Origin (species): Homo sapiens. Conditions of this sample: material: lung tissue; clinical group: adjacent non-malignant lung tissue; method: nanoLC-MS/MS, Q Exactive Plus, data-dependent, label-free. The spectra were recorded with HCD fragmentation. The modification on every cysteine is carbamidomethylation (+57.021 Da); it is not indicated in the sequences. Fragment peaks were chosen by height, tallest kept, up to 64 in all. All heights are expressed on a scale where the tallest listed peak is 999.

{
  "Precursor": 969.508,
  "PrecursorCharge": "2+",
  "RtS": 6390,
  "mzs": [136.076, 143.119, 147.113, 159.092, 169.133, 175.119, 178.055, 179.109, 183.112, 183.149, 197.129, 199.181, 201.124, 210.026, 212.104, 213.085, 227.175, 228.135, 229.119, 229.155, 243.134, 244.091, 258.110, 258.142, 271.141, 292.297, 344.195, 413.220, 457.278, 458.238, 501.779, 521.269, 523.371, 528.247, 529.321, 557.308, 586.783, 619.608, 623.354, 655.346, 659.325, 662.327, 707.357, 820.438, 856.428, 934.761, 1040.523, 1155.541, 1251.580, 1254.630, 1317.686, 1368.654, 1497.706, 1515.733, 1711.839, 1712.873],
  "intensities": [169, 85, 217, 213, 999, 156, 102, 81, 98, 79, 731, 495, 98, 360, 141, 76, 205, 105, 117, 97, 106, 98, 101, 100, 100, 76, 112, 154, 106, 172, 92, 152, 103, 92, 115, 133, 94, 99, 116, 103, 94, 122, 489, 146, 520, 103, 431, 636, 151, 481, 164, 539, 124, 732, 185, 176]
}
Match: ILPVFNVDGYIWSWTK, 99%
Chemical formula: C96H136N20O23; Intensity explained: 67%; Bonds covered: 10 of 15; Source protein: Mast cell carboxypeptidase A (CPA3, P15088)
Peak annotations:
int(PV-CO)	169.133
y12	1515.733
int(PV)	197.129
y9	1155.541
y11	1368.654
y14(2+)	856.428
a2	199.181
y5	707.357
y10	1254.630
y8	1040.523
y1	147.113
imm W	159.092
b2	227.175
y14	1711.839
int(PVFN)	458.238
imm Y	136.076
y4	521.269
y6	820.438
int(PVFNV)	557.308
y12-H2O	1497.706
int(PVF)	344.195
int(LPVF)	457.278